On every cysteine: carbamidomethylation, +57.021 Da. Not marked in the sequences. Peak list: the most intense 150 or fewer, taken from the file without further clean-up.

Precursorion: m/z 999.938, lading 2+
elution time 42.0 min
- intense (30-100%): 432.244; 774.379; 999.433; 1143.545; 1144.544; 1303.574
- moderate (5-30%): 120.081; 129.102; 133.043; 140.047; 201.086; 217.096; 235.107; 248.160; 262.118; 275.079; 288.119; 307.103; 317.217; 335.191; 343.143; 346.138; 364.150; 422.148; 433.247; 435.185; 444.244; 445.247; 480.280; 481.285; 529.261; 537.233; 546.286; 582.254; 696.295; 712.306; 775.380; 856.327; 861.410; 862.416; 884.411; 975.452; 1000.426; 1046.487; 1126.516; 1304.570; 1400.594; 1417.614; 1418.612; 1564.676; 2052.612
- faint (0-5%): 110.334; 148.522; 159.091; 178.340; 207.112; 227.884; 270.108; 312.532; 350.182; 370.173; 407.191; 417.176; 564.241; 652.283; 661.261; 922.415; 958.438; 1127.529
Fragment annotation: 248.160 = y2+ +TK, 335.191 = y3+ +S, 432.244 = y4+ +P, 546.286 = y5+ +N, 774.379 = y7+ +PM, 861.410 = y8+ +S, 975.452 = y9+ +N, 1046.487 = y10+ +A, 1143.545 = y11+ +P, 1303.574 = y12+ +C, 652.283 = y12++, 1417.614 = y13+ +N, 1564.676 = y14+ +F, 235.107 = b2+ +FS, 364.150 = b3+ +E, 435.185 = b4+ +A, 582.254 = b5+ +F, 696.295 = b6+ +N, 856.327 = b7+ +C, 129.102 = y1-H2O+, 529.261 = y5-NH3+, 1126.516 = y11-NH3+, 1400.594 = y13-NH3+, 217.096 = b2-H2O+, 346.138 = b3-H2O+, 417.176 = b4-H2O+, 564.241 = b5-H2O+, 207.112 = a2+, 407.191 = a4+, 201.086 = int. EA, 262.118 = int. FN, 270.108 = int. SEA-H2O, 275.079 = int. NC, 288.119 = int. SEA, 343.143 = int. PMN, 370.173 = int. PANS, 422.148 = int. FNC, 120.081 = immonium F, 133.043 = immonium C(cam), 433.247 = y4+ M+1, 775.380 = y7+ M+1, 862.416 = y8+ M+1, 1127.529 = y11-NH3+ M+1, 1144.544 = y11+ M+1, 1304.570 = y12+ M+1, 1418.612 = y13+ M+1
Proposed sequence: FSEAFNCPANSPMNPSTK (confidence 99%)
Mods: only the fixed ones
Elemental formula: C85H127N23O29S2
Monoisotopic mass: 1997.8611 Da
Share of listed intensity explained: 78%
Cleavages seen: 14 of 17
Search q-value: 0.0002
Protein match: Membrane metallo-endopeptidase-like 1 isoform X1 (LOC116303694, A0A6P8ISC1)
Protein positions: 544-561

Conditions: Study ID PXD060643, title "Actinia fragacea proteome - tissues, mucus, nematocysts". The sample derives from Actinia fragacea. Digest: trypsin. Instrument: Q Exactive HF.